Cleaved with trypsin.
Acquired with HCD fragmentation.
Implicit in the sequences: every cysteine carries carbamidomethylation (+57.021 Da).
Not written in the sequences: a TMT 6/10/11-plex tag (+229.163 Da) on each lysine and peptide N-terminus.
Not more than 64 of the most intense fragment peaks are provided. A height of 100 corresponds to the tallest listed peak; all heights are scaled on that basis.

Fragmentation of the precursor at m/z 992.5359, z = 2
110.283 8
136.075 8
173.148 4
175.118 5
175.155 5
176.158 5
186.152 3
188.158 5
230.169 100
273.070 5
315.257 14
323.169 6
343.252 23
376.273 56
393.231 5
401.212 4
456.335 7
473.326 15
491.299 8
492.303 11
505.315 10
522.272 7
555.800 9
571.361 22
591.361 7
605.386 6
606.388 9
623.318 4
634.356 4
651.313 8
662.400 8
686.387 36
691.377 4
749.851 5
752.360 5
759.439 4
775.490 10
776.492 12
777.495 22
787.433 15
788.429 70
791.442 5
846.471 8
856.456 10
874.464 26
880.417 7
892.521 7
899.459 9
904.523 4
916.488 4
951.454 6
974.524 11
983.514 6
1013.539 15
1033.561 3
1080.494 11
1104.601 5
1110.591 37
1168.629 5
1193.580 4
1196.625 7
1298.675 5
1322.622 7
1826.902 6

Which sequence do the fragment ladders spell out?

The precursor at m/z 992.5359 with charge 2+ has a neutral mass of 1983.057 Da.

Reading from the C-terminal end, the y series starts at water plus a proton (19.018):
y1 376.273: +357.255 = K(+229.16)
y2 505.315: +129.042 = E
y3 634.356: +129.041 = E
y4 691.377: +57.021 = G
y5 788.429: +97.052 = P
y6 916.488: +128.059 = Q
y7 1013.539: +97.051 = P
y8 1110.591: +97.052 = P
y10 1298.675: +188.084 = possibly S + T
What is left from the last y ion to MH+: 685.39 = residues not identified by this step

Take a proton (1.007) as the start and read the b series from the N-terminus:
b1 343.252: +342.245 = L/I with the terminal +229.16
b2 456.335: +113.083 = L/I
b3 571.361: +115.026 = D
b4 686.387: +115.026 = D
b5 787.433: +101.046 = T
b6 874.464: +87.031 = S
b? 1196.625: +322.161 = residues not identified by this step

ILDDTSPPQPGEEK matches; calculated mass 1983.057 Da. The masses do not tell L from I, so that choice is not read from the ladders.

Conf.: fairly confident, 90%
Peak identities: tag ion 230.169 | a(1) 315.257 | int. PPQ 323.169 | b(1) 343.252 | y(1) 376.273 | b(2) 456.335 | y(2) 505.315 | y(8)²⁺ 555.800 | b(3) 571.361 | y(3) 634.356 | b(4) 686.387 | y(4) 691.377 | a(5) 759.439 | b(5) 787.433 | y(5) 788.429 | a(6) 846.471 | b(6)-H2O 856.456 | b(6) 874.464 | y(6)-NH3 899.459 | y(6) 916.488 | precursor-H2O²⁺ 983.514 | y(7) 1013.539 | y(8) 1110.591 | a(9) 1168.629 | b(9) 1196.625 | y(10) 1298.675